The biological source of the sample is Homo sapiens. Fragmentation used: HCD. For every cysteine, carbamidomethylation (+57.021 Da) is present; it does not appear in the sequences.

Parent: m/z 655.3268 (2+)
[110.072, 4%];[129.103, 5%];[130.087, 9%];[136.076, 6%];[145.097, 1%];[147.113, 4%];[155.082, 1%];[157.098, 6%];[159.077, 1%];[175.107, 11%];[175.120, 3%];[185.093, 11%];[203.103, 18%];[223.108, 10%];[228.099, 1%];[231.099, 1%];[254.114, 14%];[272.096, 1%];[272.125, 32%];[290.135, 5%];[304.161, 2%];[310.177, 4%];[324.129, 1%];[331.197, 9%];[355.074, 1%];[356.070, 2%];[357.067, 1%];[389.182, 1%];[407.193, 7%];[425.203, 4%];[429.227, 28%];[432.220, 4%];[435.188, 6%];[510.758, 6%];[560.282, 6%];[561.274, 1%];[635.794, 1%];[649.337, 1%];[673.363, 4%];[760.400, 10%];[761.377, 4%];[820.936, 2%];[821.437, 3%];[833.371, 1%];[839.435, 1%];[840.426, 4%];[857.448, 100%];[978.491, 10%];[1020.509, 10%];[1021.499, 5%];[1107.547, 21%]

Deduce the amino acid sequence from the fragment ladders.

The neutral mass calculated from the precursor m/z 655.3268 and charge 2+ is 1308.639 Da.

y series, read from the C-terminus, beginning at water plus a proton (19.018):
y1 175.120: +156.102 = R
y2 304.161: +129.041 = E
y3 432.220: +128.059 = Q
y4 560.282: +128.062 = Q
y5 673.363: +113.081 = L/I
y6 760.400: +87.037 = S
y7 857.448: +97.048 = P
y8 1020.509: +163.061 = Y
y9 1107.547: +87.038 = S
From the final y ion to the full peptide (MH+): 202.10 = maybe T + T

b ladder from the N-terminus, baseline proton = 1.007:
b2 203.103: +202.096 = a gap that may be A + M, or T + T (this step gives no order)
b3 290.135: +87.032 = S

What the steps support is (202.096 Da)SYPSLQQER; they leave the rest open. Any L could be I.

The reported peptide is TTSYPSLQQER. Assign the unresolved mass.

202.096 = TT (calculated 202.095)
Its calculated mass is 1308.631 Da, and the precursor gives 1308.639.

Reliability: 99%
Explained peaks: 136.076 = imm(Y), 175.107 = a2, 175.120 = y1, 185.093 = b2-H2O, 203.103 = b2, 272.125 = b3-H2O, 290.135 = b3, 304.161 = y2, 429.227 = y7++, 432.220 = y3, 435.188 = b4-H2O, 510.758 = y8++, 560.282 = y4, 673.363 = y5, 760.400 = y6, 839.435 = y7-H2O, 840.426 = y7-NH3, 857.448 = y7, 1020.509 = y8, 1107.547 = y9